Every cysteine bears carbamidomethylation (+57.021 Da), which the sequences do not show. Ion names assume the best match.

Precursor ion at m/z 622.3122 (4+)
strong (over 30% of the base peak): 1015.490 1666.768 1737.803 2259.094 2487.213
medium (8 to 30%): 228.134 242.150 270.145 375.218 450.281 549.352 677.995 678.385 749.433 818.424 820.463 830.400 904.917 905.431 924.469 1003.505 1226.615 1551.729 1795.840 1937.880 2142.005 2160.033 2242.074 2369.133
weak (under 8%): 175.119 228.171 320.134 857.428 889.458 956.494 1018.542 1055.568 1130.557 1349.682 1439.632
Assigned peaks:
y1 175.12
b2 228.13
y6(2+) 375.22
y3 450.28
y4 549.35
y17(3+) 678.00
y5 678.39
y6 749.43
y7 820.46
b16(2+) 904.92
b11 1349.68
b13 1551.73
b14 1666.77
b15 1737.80
y15 1795.84
b17 1937.88
y18-18 2142.01
y18 2160.03
y19-17 2242.07
y19 2259.09
y20-18 2369.13
Best match: VQVQHVHHQQQSDDAAEVFKR
Confidence: high
Elemental formula: C106H164N36O34
Mass error: -0.6 ppm
Backbone bonds with an ion: 12 of 20
Organism: Arabidopsis thaliana
Measured neutral mass: 2485.220 Da

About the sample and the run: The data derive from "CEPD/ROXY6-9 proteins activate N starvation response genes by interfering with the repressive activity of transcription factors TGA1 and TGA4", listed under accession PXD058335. The sample is from Arabidopsis thaliana. Sample details: strain: Col-0; material: root; treatment: biotin 150 µM, 1 h; extract: streptavidin pull-down of biotinylated proteins. Proteins were digested with trypsin. The peptides were measured on Q Exactive HF. Peaks come from MaxQuant's processed lists, in which most multiply charged fragments are given as 1+.